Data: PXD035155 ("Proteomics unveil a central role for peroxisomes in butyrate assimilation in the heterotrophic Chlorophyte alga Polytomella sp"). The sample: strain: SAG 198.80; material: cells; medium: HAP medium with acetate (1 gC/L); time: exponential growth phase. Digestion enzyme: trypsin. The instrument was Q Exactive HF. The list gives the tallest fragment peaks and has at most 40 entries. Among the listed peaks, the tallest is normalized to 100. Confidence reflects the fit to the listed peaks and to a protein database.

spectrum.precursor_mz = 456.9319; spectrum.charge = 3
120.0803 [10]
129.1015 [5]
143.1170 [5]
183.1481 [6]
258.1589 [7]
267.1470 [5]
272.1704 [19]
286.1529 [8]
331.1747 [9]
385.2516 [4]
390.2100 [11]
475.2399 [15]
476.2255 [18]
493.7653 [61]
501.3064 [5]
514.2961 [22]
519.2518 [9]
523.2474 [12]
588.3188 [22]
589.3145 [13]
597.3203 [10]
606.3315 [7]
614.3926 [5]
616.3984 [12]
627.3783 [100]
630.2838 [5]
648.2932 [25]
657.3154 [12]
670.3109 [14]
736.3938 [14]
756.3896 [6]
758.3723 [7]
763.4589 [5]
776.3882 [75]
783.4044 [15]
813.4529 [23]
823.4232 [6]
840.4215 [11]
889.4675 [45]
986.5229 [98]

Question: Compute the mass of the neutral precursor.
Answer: Result 1367.774 Da; calc: (m/z − 1.00728) × 3.

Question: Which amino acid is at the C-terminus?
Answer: Lysine, written K.

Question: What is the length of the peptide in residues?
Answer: Peptide length = 12 residues.

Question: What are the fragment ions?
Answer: y3 +WGK 390.2100 | y4 +E 519.2518 | y5 +E 648.2932 | y6 +K 776.3882 | y7 +L 889.4675 | y8 +P 986.5229 | y8^2 493.7653 | y1-18 129.1015 | y5-18 630.2838 | y6-18 758.3723 | PLKEE internal 597.3203

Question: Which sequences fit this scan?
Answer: VLGIPLKEEWGK (99%)